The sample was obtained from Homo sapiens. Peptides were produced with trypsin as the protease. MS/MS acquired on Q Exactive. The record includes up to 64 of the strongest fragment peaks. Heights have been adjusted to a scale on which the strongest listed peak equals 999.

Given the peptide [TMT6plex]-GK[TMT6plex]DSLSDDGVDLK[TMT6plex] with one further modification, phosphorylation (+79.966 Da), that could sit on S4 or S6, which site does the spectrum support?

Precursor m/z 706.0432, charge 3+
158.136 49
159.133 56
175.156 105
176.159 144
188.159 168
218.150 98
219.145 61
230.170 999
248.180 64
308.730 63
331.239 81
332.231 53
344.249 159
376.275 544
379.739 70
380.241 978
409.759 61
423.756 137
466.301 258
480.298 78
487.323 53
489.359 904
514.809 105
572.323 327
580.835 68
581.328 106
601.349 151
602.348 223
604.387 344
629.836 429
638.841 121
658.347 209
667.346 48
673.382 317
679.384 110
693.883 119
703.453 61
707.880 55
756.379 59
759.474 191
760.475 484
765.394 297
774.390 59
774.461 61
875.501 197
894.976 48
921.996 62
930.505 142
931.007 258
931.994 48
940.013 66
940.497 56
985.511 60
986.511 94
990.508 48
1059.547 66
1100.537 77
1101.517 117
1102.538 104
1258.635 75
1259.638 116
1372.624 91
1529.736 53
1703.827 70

S6, not S4, is consistent with b4++ at 423.756 and b5++ at 480.298. [TMT6plex]-GK[TMT6plex]DSLS[Phospho]DDGVDLK[TMT6plex], with S6 as the site.

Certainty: 99%
Peak labels:
230.170	cleaved tag
376.275	y1
380.241	b3++
423.756	b4++
480.298	b5++
489.359	y2
514.809	b6-H3PO4++
572.323	b7-H3PO4++
604.387	y3
629.836	b8-H3PO4++
658.347	b9-H3PO4++
673.382	precursor-H3PO4+++
703.453	y4
707.880	b10-H3PO4++
759.474	b3
760.475	y5
765.394	b11-H3PO4++
875.501	y6
1059.547	y8-H3PO4